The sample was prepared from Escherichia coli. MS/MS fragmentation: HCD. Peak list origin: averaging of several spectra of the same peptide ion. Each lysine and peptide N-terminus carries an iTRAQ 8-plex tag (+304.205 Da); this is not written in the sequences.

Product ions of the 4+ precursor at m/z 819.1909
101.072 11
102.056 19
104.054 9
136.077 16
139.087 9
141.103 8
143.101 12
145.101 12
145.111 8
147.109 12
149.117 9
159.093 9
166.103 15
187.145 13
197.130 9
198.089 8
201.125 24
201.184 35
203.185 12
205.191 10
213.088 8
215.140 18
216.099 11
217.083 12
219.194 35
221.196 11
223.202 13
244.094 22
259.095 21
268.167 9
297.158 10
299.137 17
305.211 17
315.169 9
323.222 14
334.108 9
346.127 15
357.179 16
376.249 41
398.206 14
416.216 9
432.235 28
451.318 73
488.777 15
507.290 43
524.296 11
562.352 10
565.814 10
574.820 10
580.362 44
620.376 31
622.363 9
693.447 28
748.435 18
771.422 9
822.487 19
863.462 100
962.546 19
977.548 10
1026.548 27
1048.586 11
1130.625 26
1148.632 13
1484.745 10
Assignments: 451.318: y1 +K | 580.362: y2 +E | 693.447: y3 +L | 822.487: y4 +E | 1026.548: y6 +GM(ox) | 1484.745: y10 | 376.249: b1 +A | 507.290: b2 +M | 620.376: b3 +L | 748.435: b4 +Q | 863.462: b5 +D | 1148.632: b8 +IAT | 562.352: y2-18 | 962.546: y6-64 | 1130.625: b8-18 | 187.145: internal TL-28 | 197.130: internal TL-18 | 198.089: internal TGG-18 | 201.125: internal TV | 215.140: internal TL | 216.099: internal TGG | 217.083: internal SE | 244.094: internal QD | 259.095: internal EE | 315.169: internal GGTV | 334.108: internal GM(ox)E | 346.127: internal SEE | 357.179: internal LQD | 101.072: imm Q | 102.056: imm E | 104.054: imm M | 305.211: whole tag
Peptide call: AMLQDIATLTGGTVISEEIGM(ox)ELEK
Probability correct: 99%
Other candidates: none
Modified residues: oxidation on M21
Chemical formula: C127[13C]14H241N33[15N]2O48S2
Intensity explained: 64%
Bond coverage: 12 of 24
Order taken from the database: I6-T8, L9-I15, S16-I19, G20-M21